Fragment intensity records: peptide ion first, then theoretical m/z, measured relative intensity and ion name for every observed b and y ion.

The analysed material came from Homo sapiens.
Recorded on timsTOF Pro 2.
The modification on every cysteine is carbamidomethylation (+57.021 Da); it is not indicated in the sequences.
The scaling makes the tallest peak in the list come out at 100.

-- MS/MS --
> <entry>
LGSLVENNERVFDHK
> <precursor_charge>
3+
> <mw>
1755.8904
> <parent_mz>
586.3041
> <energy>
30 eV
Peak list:
258.145/14 (b3);
284.172/20 (y2);
371.229/7 (b4);
399.199/4 (y3);
465.743/8 (y7^2);
470.297/7 (b5);
522.765/8 (y8^2);
546.267/7 (y4);
556.788/8 (b10^2);
579.786/18 (y9^2);
599.340/5 (b6);
606.323/9 (b11^2);
644.307/52 (y10^2);
645.336/6 (y5);
693.842/100 (y11^2);
737.370/8 (b13^2);
750.384/41 (y12^2);
793.900/38 (y13^2);
801.437/2 (y6);
805.900/9 (b14^2);
822.410/87 (y14^2);
827.426/6 (b8);
930.479/5 (y7);
1044.522/4 (y8);
1158.565/8 (y9);
1287.608/5 (y10);
1358.706/6 (b12);
1386.676/6 (y11);
1499.760/5 (y12)

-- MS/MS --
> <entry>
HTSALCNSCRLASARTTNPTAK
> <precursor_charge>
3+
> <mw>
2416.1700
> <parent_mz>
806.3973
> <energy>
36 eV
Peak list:
239.114/100 (b2);
954.462/67 (y17^2);
1090.039/88 (y20^2);
1136.040/69 (b21^2);
1140.563/59 (y21^2)

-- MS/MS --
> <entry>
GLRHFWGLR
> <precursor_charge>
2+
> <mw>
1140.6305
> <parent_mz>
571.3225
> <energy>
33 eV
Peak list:
327.214/56 (b3);
345.224/41 (y3);
531.304/27 (y4);
611.341/53 (b5);
678.372/44 (y5);
797.421/100 (b6);
815.431/33 (y6);
967.526/70 (b8)

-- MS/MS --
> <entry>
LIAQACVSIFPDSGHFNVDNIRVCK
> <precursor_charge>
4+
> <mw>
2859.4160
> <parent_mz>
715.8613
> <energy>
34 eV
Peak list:
227.175/6 (b2);
298.213/8 (b3);
307.143/5 (y2);
395.224/6 (y6^2);
406.212/5 (y3);
426.271/6 (b4);
497.308/8 (b5);
502.271/4 (y8^2);
559.293/5 (y9^2);
562.313/12 (y4);
632.827/3 (y10^2);
657.339/14 (b6);
675.397/3 (y5);
701.356/8 (y11^2);
729.867/4 (y12^2);
756.407/4 (b7);
773.383/15 (y13^2);
789.440/8 (y6);
830.897/6 (y14^2);
843.439/10 (b8);
872.430/7 (b16^2);
879.423/100 (y15^2);
904.467/10 (y7);
929.451/3 (b17^2);
952.957/21 (y16^2);
956.523/6 (b9);
1003.535/5 (y8);
1009.499/23 (y17^2);
1036.499/5 (b19^2);
1053.015/47 (y18^2);
1102.549/20 (y19^2);
1103.592/1 (b10);
1117.578/7 (y9);
1182.565/14 (y20^2);
1218.083/17 (y21^2);
1264.647/8 (y10);
1317.631/3 (y23^2);
1401.706/2 (y11);
1402.703/2 (b13);
1459.725/3 (b14);
1545.759/4 (y13);
1660.786/3 (y14)

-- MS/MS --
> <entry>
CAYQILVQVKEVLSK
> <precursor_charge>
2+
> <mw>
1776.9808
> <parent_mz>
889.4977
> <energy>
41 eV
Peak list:
347.229/47 (y3);
395.138/33 (b3);
446.297/37 (y4);
523.197/36 (b4);
636.281/100 (b5);
749.365/38 (b6);
848.433/23 (b7);
930.562/34 (y8);
1029.630/10 (y9);
1075.560/49 (b9);
1142.714/30 (y10);
1203.655/43 (b10);
1255.798/13 (y11);
1332.698/67 (b11)

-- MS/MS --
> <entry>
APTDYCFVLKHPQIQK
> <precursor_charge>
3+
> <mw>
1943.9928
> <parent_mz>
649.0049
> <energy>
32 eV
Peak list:
375.716/29 (y6^2);
496.306/67 (y8^2);
613.367/92 (y5);
666.824/93 (b11^2);
699.390/90 (y11^2);
708.266/73 (b6);
750.426/98 (y6);
780.921/100 (y12^2);
838.435/100 (y13^2);
878.521/52 (y7);
888.959/92 (y14^2);
899.951/75 (b15^2);
991.605/70 (y8);
1090.673/43 (y9);
1237.742/13 (y10)

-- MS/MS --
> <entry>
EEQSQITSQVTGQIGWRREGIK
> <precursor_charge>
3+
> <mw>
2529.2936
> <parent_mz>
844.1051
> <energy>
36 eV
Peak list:
159.113/6 (y3^2);
387.151/72 (b3);
501.286/91 (y8^2);
557.828/83 (y9^2);
602.242/57 (b5);
621.857/58 (y10^2);
650.368/81 (y11^2);
715.326/63 (b6);
750.426/71 (y13^2);
814.455/47 (y14^2);
816.373/36 (b7);
857.971/60 (y15^2);
908.495/90 (y16^2);
965.037/69 (y17^2);
1029.066/75 (y18^2);
1072.582/100 (y19^2);
1136.611/71 (y20^2);
1231.580/32 (b11)